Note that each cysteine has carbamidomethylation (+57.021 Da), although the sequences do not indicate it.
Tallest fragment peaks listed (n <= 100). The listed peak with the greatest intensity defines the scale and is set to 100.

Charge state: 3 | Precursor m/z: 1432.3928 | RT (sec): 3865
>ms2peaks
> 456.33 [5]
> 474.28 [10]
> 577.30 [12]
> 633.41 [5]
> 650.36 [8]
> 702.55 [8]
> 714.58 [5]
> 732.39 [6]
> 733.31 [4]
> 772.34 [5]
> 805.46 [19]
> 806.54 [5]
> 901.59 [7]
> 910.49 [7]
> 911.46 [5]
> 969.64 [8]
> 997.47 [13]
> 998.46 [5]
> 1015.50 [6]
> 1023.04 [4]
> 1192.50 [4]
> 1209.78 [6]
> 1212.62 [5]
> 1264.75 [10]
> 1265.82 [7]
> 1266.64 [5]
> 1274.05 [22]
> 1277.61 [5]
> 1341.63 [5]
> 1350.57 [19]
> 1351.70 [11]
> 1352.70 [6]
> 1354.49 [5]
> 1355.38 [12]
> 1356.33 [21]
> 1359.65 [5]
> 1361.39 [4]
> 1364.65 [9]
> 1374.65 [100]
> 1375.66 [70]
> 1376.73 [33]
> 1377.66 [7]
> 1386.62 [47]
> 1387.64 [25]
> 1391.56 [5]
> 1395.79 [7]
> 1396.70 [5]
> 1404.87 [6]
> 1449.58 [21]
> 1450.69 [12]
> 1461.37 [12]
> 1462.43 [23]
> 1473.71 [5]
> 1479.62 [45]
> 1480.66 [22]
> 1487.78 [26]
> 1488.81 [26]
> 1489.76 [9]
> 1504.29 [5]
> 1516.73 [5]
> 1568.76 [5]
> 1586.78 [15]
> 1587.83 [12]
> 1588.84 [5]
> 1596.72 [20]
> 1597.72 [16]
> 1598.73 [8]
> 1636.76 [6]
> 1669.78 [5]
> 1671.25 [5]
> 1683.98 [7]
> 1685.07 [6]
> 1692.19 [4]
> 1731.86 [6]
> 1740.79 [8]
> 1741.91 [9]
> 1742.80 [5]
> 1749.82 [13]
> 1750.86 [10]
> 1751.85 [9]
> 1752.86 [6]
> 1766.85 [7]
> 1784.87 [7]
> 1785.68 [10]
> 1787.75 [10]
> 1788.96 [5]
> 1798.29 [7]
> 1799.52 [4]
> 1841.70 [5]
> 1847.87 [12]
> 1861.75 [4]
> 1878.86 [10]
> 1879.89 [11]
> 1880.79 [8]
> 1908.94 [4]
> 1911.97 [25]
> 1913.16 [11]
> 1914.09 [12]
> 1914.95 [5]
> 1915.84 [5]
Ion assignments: y4 (474.28); b5-NH3 (650.36); b7 (910.49); b8 (997.47); b8+i (998.46); b21-H2O^2 or y32^3 (1264.75); b21^2 (1274.05); y11 (1277.61); b11 (1350.57); b11+i (1351.70); b22^2 (1355.38); y12 (1374.65); y12+i (1375.66); b23^2 (1404.87); b12 (1449.58); b12+i (1450.69); b24^2 (1461.37); y13 (1487.78); y13+i (1488.81); y14 (1586.78); y14+i (1587.83); b13 (1596.72); b13+i (1597.72); b29^2 (1740.79); y15 (1749.82); y15+i (1750.86); b15-H2O (1766.85); b15 (1784.87); y16 (1878.86); y16+i (1879.89)
Likeliest peptide: IRAYYENSPQQVFSTEFEVKEYVLPSFEVIVEPTEK (very high)
Mods: none; Theoretical neutral mass: 4294.1362 Da; Error: +4.7 ppm; Neutral mass: 4294.157 Da

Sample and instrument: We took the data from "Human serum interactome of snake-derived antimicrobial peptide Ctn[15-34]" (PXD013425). Sample from Homo sapiens. Peptides were produced with trypsin as the protease. The measurements used LTQ Orbitrap Velos as the mass spectrometer and CID for fragmentation. Fragments were measured at unit resolution, so match them within 0.5 m/z.